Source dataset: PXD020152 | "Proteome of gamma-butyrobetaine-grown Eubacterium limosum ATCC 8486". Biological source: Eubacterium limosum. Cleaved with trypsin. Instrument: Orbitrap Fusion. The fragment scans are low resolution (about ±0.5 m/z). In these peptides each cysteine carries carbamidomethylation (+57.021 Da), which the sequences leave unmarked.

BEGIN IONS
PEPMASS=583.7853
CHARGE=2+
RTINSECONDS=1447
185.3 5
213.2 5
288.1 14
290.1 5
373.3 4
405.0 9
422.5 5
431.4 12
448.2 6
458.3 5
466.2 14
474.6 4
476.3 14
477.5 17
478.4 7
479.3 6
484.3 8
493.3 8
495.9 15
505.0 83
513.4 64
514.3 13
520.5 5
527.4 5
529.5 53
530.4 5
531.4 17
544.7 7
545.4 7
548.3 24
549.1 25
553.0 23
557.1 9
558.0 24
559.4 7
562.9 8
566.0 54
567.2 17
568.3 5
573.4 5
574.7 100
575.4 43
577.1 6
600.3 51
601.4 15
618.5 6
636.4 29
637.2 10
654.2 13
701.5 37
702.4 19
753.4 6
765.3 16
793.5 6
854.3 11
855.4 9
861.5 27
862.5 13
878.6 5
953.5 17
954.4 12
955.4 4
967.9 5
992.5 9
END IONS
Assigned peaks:
y2 or b3-H2O: 288.1
y7++: 431.4
b4-H2O: 448.2
b4: 466.2
y8++: 505.0
y4: 513.4
y4 M+1: 514.3
b5-H2O: 549.1
p-H2O++: 574.7
y5: 600.3
y5 M+1: 601.4
b6-H2O: 636.4
b6: 654.2
y6: 701.5
y6 M+1: 702.4
y7: 861.5
y7 M+1: 862.5
b9: 992.5
Matches: {"GTFCTSPQIR": "99%"}
Modifications: only the fixed ones | Chemical formula: C49H79N15O16S | Calculated mass: 1165.5550 Da | Precursor mass error: +0.9 ppm | Bonds covered: 6 of 9 | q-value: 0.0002 | From protein: Aquaporin (B2M23_17150, A0AAC9QZ46) | Position in protein: 119-128 | Taxon: Eubacterium limosum | Precursor neutral mass: 1165.556 Da